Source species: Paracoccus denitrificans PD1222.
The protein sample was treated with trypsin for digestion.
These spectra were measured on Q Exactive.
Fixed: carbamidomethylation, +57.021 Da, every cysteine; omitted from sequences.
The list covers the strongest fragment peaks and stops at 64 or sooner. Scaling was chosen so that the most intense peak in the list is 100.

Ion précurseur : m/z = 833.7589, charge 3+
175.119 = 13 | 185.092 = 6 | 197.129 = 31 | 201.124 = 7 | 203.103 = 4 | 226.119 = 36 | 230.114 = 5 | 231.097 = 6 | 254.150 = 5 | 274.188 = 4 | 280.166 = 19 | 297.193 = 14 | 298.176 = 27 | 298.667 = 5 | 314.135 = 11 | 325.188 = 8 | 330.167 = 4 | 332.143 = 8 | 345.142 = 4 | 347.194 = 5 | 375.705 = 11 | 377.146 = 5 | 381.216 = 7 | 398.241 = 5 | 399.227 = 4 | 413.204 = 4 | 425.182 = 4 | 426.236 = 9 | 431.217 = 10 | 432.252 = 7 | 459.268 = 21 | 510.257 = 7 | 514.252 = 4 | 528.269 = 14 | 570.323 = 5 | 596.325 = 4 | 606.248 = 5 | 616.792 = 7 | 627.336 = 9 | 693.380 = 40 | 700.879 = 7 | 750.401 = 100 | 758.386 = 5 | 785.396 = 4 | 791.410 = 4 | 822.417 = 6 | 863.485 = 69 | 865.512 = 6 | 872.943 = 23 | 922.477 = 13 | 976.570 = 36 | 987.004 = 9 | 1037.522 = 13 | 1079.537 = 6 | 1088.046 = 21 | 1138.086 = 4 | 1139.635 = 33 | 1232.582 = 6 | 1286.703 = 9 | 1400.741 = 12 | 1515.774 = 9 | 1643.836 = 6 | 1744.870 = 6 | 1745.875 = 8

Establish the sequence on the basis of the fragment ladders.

Charge 3+ and m/z 833.7589 put the neutral mass of the precursor at 2498.255 Da.

Series: y; read from: C-terminus; start: water plus a proton (19.018):
y1 175.119: +156.101 = R
y2 274.188: +99.069 = V
y4 459.268: +185.080 = perhaps A + N, or G + Q (order unknown)
y5 596.325: +137.057 = H
y6 693.380: +97.055 = P
y7 750.401: +57.021 = G
y8 863.485: +113.084 = L/I
y9 976.570: +113.085 = L/I
y10 1139.635: +163.065 = Y
y11 1286.703: +147.068 = F
y12 1400.741: +114.038 = N
y13 1515.774: +115.033 = D
y14 1643.836: +128.062 = Q
y15 1744.870: +101.034 = T
Whole peptide (MH+) minus the last y ion: 754.39 = an open gap

b ions: N-terminus first, starting mass one proton (1.007):
b? 226.119: +225.112 = perhaps P + Q (order unknown)
b? 325.188: +99.069 = V
b? 426.236: +101.048 = T

The complement of y 1744.870 lies 329.16 from b 426.236: an open gap

What the steps support is <225.112>VT<329.16>TQDNFYLLGPH<185.080>VR; they leave the rest open. Any L could be I.

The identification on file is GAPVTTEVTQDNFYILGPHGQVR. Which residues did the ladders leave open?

GAP weighs 225.111, for the gap of 225.112.
TEV weighs 329.159, for the gap of 329.16.
GQ weighs 185.080, for the gap of 185.080.
The whole peptide comes to 2498.255 Da, against 2498.255 measured.

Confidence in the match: 99%
Ions assigned: 175.12 (y1), 274.19 (y2), 459.27 (y4), 596.33 (y5), 298.67 (y5++), 693.38 (y6), 347.19 (y6++), 750.40 (y7), 375.71 (y7++), 863.49 (y8), 976.57 (y9), 1139.64 (y10), 570.32 (y10++), 1286.70 (y11), 1400.74 (y12), 700.88 (y12++), 1515.77 (y13), 758.39 (y13++), 1643.84 (y14), 822.42 (y14++), 1744.87 (y15), 872.94 (y15++), 922.48 (y16++), 987.00 (y17++), 1037.52 (y18++), 1088.05 (y19++), 226.12 (b3), 325.19 (b4), 426.24 (b5), 1079.54 (y19-NH3++), 297.19 (a4), 398.24 (a5), 185.09 (internal TT-H2O), 197.13 (internal PV), 201.12 (internal VT), 203.10 (internal TT), 230.11 (internal TQ), 231.10 (internal TE), 280.17 (internal PVT-H2O), 298.18 (internal PVT), 314.14 (internal TTE-H2O), 330.17 (internal TEV), 332.14 (internal TTE), 345.14 (internal TQD), 377.15 (internal DNF), 399.23 (internal PVTT), 425.18 (internal NFY), 431.22 (internal VTTE), 528.27 (internal PVTTE), 627.34 (internal PVTTEV), 1745.88 (y15 iso1)